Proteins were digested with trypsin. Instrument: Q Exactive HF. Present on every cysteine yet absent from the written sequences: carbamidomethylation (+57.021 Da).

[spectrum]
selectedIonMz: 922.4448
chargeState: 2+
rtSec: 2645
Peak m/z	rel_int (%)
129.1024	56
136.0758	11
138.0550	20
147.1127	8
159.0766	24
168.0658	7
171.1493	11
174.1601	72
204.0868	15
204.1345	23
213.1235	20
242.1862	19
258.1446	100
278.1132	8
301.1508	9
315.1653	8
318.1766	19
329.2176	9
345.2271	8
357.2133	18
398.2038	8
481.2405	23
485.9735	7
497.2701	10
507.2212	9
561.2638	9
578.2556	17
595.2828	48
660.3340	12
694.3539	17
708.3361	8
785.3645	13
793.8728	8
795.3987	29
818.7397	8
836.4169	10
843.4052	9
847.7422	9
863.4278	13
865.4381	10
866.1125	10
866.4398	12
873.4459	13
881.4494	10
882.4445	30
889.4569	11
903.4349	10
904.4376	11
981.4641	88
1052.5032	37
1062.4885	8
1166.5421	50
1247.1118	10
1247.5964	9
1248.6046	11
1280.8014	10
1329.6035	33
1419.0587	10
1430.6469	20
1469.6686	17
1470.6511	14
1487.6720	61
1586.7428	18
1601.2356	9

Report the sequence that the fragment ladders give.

The precursor's neutral mass is 1842.875 Da, given m/z 922.4448 and charge 2+.

y series (read from the C-terminus; start 19.018, water plus a proton):
y1 147.1127: +128.0949 = K
y2 204.1345: +57.0218 = G
y3 318.1766: +114.0421 = N
y4 481.2405: +163.0639 = Y
y5 595.2828: +114.0423 = N
y6 694.3539: +99.0711 = V
y7 795.3987: +101.0448 = T
y(n) 981.4641: +186.0654 = perhaps W, or A + D, or E + G (order unknown)
y(n) 1052.5032: +71.0391 = A
y(n) 1166.5421: +114.0389 = N
y(n) 1329.6035: +163.0614 = Y
y(n) 1430.6469: +101.0434 = T
y(n) 1487.6720: +57.0251 = G
y(n) 1586.7428: +99.0708 = V
Remaining mass between the last y ion and MH+: 257.14 = perhaps E + K, or R + T (order unknown)

b ladder (N-terminus first), start = proton (1.007):
b2 159.0766: +158.0693 = perhaps A + S, or G + T (order unknown)
b3 258.1446: +99.0680 = V
b4 357.2133: +99.0687 = V
b(n) 863.4278: +506.2145 = a gap, not read here

These steps get as far as {158.0693}VVGTYNA{186.0654}TVNYNGK, leaving the gaps open.

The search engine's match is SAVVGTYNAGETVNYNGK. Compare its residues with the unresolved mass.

158.0693 = SA (calculated 158.069)
186.0654 = GE (calculated 186.064)
Calculated mass 1842.875 Da; observed 1842.875 Da.

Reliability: 0.99
Fragment annotation: 129.1024 -> y1-H2O | 136.0758 -> immonium Y | 147.1127 -> y1 | 159.0766 -> b2 | 204.1345 -> y2 | 258.1446 -> b3 | 278.1132 -> internal-YN | 301.1508 -> y3-NH3 | 315.1653 -> internal-TVN | 318.1766 -> y3 | 329.2176 -> a4 | 357.2133 -> b4 | 481.2405 -> y4 | 497.2701 -> b6-H2O | 578.2556 -> y5-NH3 | 595.2828 -> y5 | 660.3340 -> b7-H2O | 694.3539 -> y6 | 785.3645 -> y15-NH3^2+ | 793.8728 -> y15^2+ | 795.3987 -> y7 | 843.4052 -> y16^2+ | 863.4278 -> b9 | 981.4641 -> y9 | 1052.5032 -> y10 | 1166.5421 -> y11 | 1329.6035 -> y12 | 1430.6469 -> y13 | 1469.6686 -> y14-H2O | 1470.6511 -> y14-NH3 | 1487.6720 -> y14 | 1586.7428 -> y15